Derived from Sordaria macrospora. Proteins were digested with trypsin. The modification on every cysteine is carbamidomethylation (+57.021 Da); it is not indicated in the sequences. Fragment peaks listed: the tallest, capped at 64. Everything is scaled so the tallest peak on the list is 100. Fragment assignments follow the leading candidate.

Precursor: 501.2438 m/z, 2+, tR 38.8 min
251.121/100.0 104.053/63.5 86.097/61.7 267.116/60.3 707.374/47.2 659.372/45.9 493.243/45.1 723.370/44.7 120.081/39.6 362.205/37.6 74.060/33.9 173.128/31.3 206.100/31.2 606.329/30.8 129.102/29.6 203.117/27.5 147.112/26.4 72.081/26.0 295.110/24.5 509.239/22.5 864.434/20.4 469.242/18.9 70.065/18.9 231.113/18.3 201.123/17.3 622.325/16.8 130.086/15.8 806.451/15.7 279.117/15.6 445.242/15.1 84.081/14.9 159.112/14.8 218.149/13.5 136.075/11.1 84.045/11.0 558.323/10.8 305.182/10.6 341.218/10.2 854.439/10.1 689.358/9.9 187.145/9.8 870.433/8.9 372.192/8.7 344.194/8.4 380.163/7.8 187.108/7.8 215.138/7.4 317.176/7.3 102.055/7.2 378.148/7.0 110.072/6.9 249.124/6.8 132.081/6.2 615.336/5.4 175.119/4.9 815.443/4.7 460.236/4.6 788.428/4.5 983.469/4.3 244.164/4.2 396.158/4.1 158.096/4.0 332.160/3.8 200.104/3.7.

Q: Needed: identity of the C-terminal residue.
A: K = lysine.

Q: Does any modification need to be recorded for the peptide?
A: Yes, it bears oxidation on M1.

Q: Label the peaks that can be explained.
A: 147.112 = y1 +K; 218.149 = y2 +A; 305.182 = y3 +S; 362.205 = y4 +G; 493.243 = y5 +M; 606.329 = y6 +I; 707.374 = y7 +T; 854.439 = y8 +F; 295.110 = b2 +M(+15.99)F; 396.158 = b3 +T; 509.239 = b4 +I; 129.102 = y1-H2O; 130.086 = y1-NH3; 201.123 = y2-NH3; 344.194 = y4-H2O; 689.358 = y7-H2O; 231.113 = b2-CH4SO; 332.160 = b3-CH4SO; 378.148 = b3-H2O; 445.242 = b4-CH4SO; 267.116 = a2; 469.242 = p-CH4SO++; 187.145 = int(TI-CO); 215.138 = int(TI); 249.124 = int(FT); 74.060 = Imm-T; 84.081 = Imm-K-NH3; 86.097 = Imm-L/I; 104.053 = Imm-M; 120.081 = Imm-F

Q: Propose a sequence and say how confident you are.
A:
1. M(+15.99)FTIMGSAK [99%]

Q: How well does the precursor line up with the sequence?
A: The calculated m/z equals 501.2434; accordingly, the error equals +0.9 ppm.

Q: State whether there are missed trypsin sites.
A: None present.

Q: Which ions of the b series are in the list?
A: b2, b3 and b4.

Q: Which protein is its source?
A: K Homology domain-containing protein (SMACR_00067, A0A8S8ZHL5), residues 335 to 343.